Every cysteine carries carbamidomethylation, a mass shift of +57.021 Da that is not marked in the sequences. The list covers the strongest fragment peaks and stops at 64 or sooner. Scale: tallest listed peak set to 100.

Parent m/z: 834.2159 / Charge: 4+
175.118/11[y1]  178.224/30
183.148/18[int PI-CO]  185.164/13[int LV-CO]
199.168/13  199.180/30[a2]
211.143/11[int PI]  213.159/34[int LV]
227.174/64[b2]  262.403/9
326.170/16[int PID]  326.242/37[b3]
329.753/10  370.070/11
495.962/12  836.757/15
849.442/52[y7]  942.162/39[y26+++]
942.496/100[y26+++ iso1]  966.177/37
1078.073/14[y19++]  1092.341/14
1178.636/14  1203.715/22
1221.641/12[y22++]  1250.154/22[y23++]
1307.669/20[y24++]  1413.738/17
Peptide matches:
1) LLVIAPIDGSSLTNTLQHAADLKIPVISYDR | strong
Modified residues: none
Formula: C150H249N39O46
Calculated monoisotopic mass: 3332.8344 Da
Mass error: +0.0 ppm
Intensity explained: 71%
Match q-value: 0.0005
Protein: ABC transporter (MSMEG_1704, A0QT42)
Location: 97-127
Taxon: Mycolicibacterium smegmatis
Measured neutral mass: 3332.834 Da

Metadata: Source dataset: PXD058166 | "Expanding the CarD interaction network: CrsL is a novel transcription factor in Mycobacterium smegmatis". The sample comes from Mycolicibacterium smegmatis. Sample conditions: material: cells; genotype: CarD-FLAG; treatment: anhydrotetracycline induction; dose: 1 ng/mL anhydrotetracycline; time: stationary phase (24 h); medium: Middlebrook 7H9 with 0.2% glycerol and 0.05% Tween 80; extract: anti-FLAG immunoprecipitation eluate. Digestion enzyme: trypsin. Acquisition details: instrument Orbitrap Fusion Lumos, fragmentation HCD.